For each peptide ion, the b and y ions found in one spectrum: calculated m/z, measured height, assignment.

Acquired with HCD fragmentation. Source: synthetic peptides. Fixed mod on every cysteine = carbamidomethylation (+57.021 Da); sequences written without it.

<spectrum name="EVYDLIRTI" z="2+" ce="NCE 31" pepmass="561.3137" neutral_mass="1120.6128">
<peak_mz>893.509 730.446 615.419 502.335 389.251 229.118 132.102 233.150 392.182 507.209</peak_mz>
<height>100 65 52 41 37 23 6 6 6 4</height>
<annotation>"y7" "y6" "y5" "y4" "y3" "b2" "y1" "y2" "b3" "b4"</annotation>
</spectrum>

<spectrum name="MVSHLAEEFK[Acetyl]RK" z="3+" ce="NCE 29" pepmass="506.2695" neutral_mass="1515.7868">
<peak_mz>643.846 693.380 600.330 531.801 949.510 1062.594 231.116 878.473 310.698 475.259 620.388 749.430 375.219 147.113 473.319 455.207 568.291 639.328 768.371 897.413 303.214 318.148</peak_mz>
<height>100 35 19 13 13 12 10 7 6 6 6 6 5 3 3 2 2 2 2 2 1 1</height>
<annotation>"y10²⁺" "y11²⁺" "y9²⁺" "y8²⁺" "y7" "y8" "b2" "y6" "y4²⁺" "y7²⁺" "y4" "y5" "y5²⁺" "y1" "y3" "b4" "b5" "b6" "b7" "b8" "y2" "b3"</annotation>
</spectrum>

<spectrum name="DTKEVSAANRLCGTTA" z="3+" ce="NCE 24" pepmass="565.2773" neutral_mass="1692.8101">
<peak_mz>752.365 191.103 802.888 673.330 593.315 701.841 536.773 173.092 509.202 731.357 217.082 573.288 660.320 349.172 474.219 892.431 292.150 622.286 401.701 482.237</peak_mz>
<height>100 90 59 47 37 27 22 12 10 10 8 8 8 6 6 6 4 4 2 2</height>
<annotation>"b14²⁺" "y2" "b15²⁺" "b12²⁺" "b11²⁺" "b13²⁺" "b10²⁺" "b3²⁺" "y5" "b7" "b2" "b5" "b6" "y4" "b4" "y8" "y3" "y6" "b8²⁺" "y9²⁺"</annotation>
</spectrum>

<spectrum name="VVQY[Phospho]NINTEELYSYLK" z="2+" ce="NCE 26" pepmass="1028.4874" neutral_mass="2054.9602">
<peak_mz>1259.615 929.419 797.359 510.292 1145.573 673.356 1486.742 327.203 570.232 1372.699 915.482 1044.525 684.275 1729.772 786.440 199.144 423.260 260.197 911.402 978.953 147.113 1012.450 1270.535 1141.493 1383.619 1546.682 1857.831</peak_mz>
<height>100 57 35 34 32 28 26 24 24 24 22 20 19 18 16 14 13 12 11 11 7 5 5 3 3 1 1</height>
<annotation>"y10" "y14²⁺" "b6" "y4" "y9" "y5" "y12" "b3" "b4" "y11" "y7" "y8" "b5" "y13" "y6" "b2" "y3" "y2" "b7" "y15²⁺" "y1" "b8" "b10" "b9" "b11" "b12" "y14"</annotation>
</spectrum>

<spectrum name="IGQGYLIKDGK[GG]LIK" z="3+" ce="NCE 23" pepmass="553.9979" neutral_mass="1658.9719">
<peak_mz>773.951 745.424 681.411 171.113 299.171 458.285 652.900 147.113 514.827 571.369 787.467 915.562 187.144 260.197 632.340 644.356 672.440 757.440</peak_mz>
<height>100 32 26 8 4 3 3 2 2 2 2 2 1 1 1 1 1 1</height>
<annotation>"y13²⁺" "b7" "y11²⁺" "b2" "b3" "y7²⁺" "y10²⁺" "y1" "y8²⁺" "y9²⁺" "y6" "y7" "y3²⁺" "y2" "b6" "b11²⁺" "y5" "b13²⁺"</annotation>
</spectrum>

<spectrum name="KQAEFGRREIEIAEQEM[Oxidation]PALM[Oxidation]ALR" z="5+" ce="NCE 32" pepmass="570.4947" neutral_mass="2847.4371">
<peak_mz>553.293 595.980 787.449 829.436 394.228 619.360 510.279 638.994 893.466 506.276 175.119 764.915 690.397 957.987 359.240 486.600 688.006 672.855 729.397 288.203 448.905 467.746 310.183 661.330 257.161 368.197 457.241 551.791 1031.505 608.333</peak_mz>
<height>100 81 75 66 57 57 53 50 35 28 20 19 17 17 16 12 12 10 8 6 6 6 4 3 2 2 2 2 2 1</height>
<annotation>"b14³⁺" "b15³⁺" "y7" "b14²⁺" "y7²⁺" "y5" "b13³⁺" "b16³⁺" "b15²⁺" "y4" "y1" "b13²⁺" "y6" "b16²⁺" "y3" "b12³⁺" "b17³⁺" "b11²⁺" "b12²⁺" "y2" "b11³⁺" "y8²⁺" "y5²⁺" "b6" "b2" "b9³⁺" "b4" "b9²⁺" "b17²⁺" "b10²⁺"</annotation>
</spectrum>

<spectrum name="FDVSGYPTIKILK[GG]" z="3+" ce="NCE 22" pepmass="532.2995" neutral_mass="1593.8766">
<peak_mz>463.805 263.103 666.898 926.603 617.364 261.156 362.171 573.848 724.411 545.337 669.288 374.240 615.419 728.503 449.203 829.551 487.324 506.225</peak_mz>
<height>100 94 79 70 67 33 29 20 18 17 12 10 10 10 9 9 4 4</height>
<annotation>"y7²⁺" "b2" "y11²⁺" "y7" "y10²⁺" "y1" "b3" "y9²⁺" "y12²⁺" "y8²⁺" "b6" "y2" "y4" "y5" "b4" "y6" "y3" "b5"</annotation>
</spectrum>

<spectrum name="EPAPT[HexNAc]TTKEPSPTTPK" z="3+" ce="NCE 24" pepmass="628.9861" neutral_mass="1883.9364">
<peak_mz>727.398 794.409 244.166 829.928 543.314 364.203 720.349 593.819 856.441 227.103 630.346 821.396 1085.584 298.140</peak_mz>
<height>100 72 71 61 49 48 34 23 21 8 8 8 8 7</height>
<annotation>"y7" "y13²⁺" "y2" "y14²⁺" "y5" "y7²⁺" "b12²⁺" "y11²⁺" "y8" "b2" "y6" "b14²⁺" "y10" "b3"</annotation>
</spectrum>